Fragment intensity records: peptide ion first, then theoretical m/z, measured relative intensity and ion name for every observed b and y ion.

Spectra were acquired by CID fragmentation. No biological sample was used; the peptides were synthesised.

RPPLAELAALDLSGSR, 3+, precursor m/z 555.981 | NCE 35
175.119;1 (y1) / 176.111;1 (b3²⁺) / 203.606;1 (y4²⁺) / 254.161;1 (b2) / 260.148;1 (y5²⁺) /
262.151;2 (y2) / 268.171;1 (b5²⁺) / 317.661;1 (y6²⁺) / 319.172;35 (y3) / 332.692;1 (b6²⁺) /
351.214;1 (b3) / 374.203;1 (y7²⁺) / 389.235;3 (b7²⁺) / 406.204;19 (y4) / 409.722;2 (y8²⁺) /
424.753;12 (b8²⁺) / 445.241;1 (y9²⁺) / 460.272;28 (b9²⁺) / 464.298;1 (b4) / 501.783;1 (y10²⁺) /
516.814;36 (b10²⁺) / 519.289;9 (y5) / 535.335;1 (b5) / 566.304;1 (y11²⁺) / 574.327;15 (b11²⁺) /
630.869;41 (b12²⁺) / 634.315;19 (y6) / 658.364;1 (y13²⁺) / 664.378;1 (b6) / 674.385;100 (b13²⁺) /
706.891;1 (y14²⁺) / 746.412;6 (b15²⁺) / 747.400;8 (y7) / 755.417;1 (y15²⁺) / 777.462;1 (b7) /
818.437;4 (y8) / 848.499;2 (b8) / 889.474;1 (y9) / 919.536;6 (b9) / 1002.558;1 (y10) /
1032.620;1 (b10) / 1147.647;1 (b11) / 1260.731;1 (b12)

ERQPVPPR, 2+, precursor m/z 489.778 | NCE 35
175.119;9 (y1) / 256.135;1 (b4²⁺) / 272.172;3 (y2) / 283.176;1 (y5²⁺) / 286.151;12 (b2) /
347.206;2 (y6²⁺) / 354.195;3 (b6²⁺) / 369.224;25 (y3) / 402.722;5 (b7²⁺) / 414.210;7 (b3) /
425.256;100 (y7²⁺) / 468.293;39 (y4) / 511.262;2 (b4) / 565.346;35 (y5) / 610.331;40 (b5) /
693.404;20 (y6) / 707.383;3 (b6) / 804.436;6 (b7) / 849.505;1 (y7)

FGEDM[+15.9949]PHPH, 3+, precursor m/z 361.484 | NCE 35
127.068;1 (y2²⁺) / 156.077;1 (y1) / 195.598;1 (y3²⁺) / 205.097;7 (b2) / 244.124;1 (y4²⁺) /
253.130;5 (y2) / 317.642;6 (y5²⁺) / 334.140;2 (b3) / 375.155;11 (y6²⁺) / 390.188;1 (y3) /
415.661;1 (b7²⁺) / 439.677;14 (y7²⁺) / 449.167;7 (b4) / 464.187;1 (b8²⁺) / 468.187;100 (y8²⁺) /
487.241;9 (y4) / 596.202;1 (b5) / 634.277;1 (y5) / 693.255;1 (b6) / 749.304;2 (y6) /
830.314;1 (b7)

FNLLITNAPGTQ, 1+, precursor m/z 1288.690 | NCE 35
375.203;1 (b3) / 402.198;13 (y4) / 473.235;6 (y5) / 488.287;1 (b4) / 587.278;5 (y6) /
601.371;2 (b5) / 688.326;16 (y7) / 702.419;1 (b6) / 801.410;7 (y8) / 816.461;6 (b7) /
887.499;100 (b8) / 914.494;2 (y9) / 984.551;2 (b9) / 1027.578;4 (y10) / 1041.573;3 (b10) /
1141.621;1 (y11) / 1142.620;27 (b11)

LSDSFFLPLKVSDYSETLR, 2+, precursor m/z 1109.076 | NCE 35
316.150;1 (b3) / 389.251;1 (y3) / 403.182;1 (b4) / 518.293;1 (y4) / 535.262;1 (y9²⁺) /
550.251;1 (b5) / 599.309;1 (y10²⁺) / 605.325;2 (y5) / 624.355;1 (b11²⁺) / 655.851;1 (y11²⁺) /
697.319;4 (b6) / 704.378;2 (y12²⁺) / 725.385;1 (b13²⁺) / 760.920;2 (y13²⁺) / 768.389;34 (y6) /
806.917;1 (b14²⁺) / 810.403;5 (b7) / 834.454;3 (y14²⁺) / 850.432;1 (b15²⁺) / 883.416;3 (y7) /
907.456;2 (b8) / 907.988;2 (y15²⁺) / 951.504;25 (y16²⁺) / 965.478;21 (b17²⁺) / 970.448;22 (y8) /
1009.017;2 (y17²⁺) / 1020.540;2 (b9) / 1052.533;3 (y18²⁺) / 1069.516;20 (y9) / 1148.635;1 (b10) /
1197.611;9 (y10) / 1247.703;7 (b11) / 1310.695;3 (y11) / 1334.735;1 (b12) / 1407.748;100 (y12) /
1449.762;15 (b13) / 1520.832;14 (y13) / 1612.826;1 (b14) / 1667.900;5 (y14) / 1699.858;1 (b15) /
1814.969;1 (y15) / 1828.900;1 (b16) / 1902.001;1 (y16) / 1929.948;1 (b17)

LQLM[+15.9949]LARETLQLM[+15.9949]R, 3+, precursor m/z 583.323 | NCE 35
175.119;1 (y1) / 218.123;1 (y3²⁺) / 242.150;11 (b2) / 282.152;1 (y4²⁺) / 322.154;2 (y2) /
355.234;3 (b3) / 389.218;1 (y6²⁺) / 421.749;2 (b7²⁺) / 435.238;6 (y3) / 453.739;2 (y7²⁺) /
486.271;3 (b8²⁺) / 502.269;2 (b4) / 531.790;6 (y8²⁺) / 536.795;16 (b9²⁺) / 563.297;18 (y4) /
567.308;10 (y9²⁺) / 593.337;3 (b10²⁺) / 615.353;2 (b5) / 623.850;7 (y10²⁺) / 657.366;7 (b11²⁺) /
676.381;6 (y5) / 686.391;2 (b6) / 697.368;17 (y11²⁺) / 713.908;2 (b12²⁺) / 753.910;100 (y12²⁺) /
777.429;2 (y6) / 787.426;2 (b13²⁺) / 817.939;7 (y13²⁺) / 842.492;1 (b7) / 906.471;2 (y7) /
971.534;1 (b8) / 1062.572;1 (y8) / 1072.582;1 (b9) / 1185.666;1 (b10) / 1313.725;1 (b11)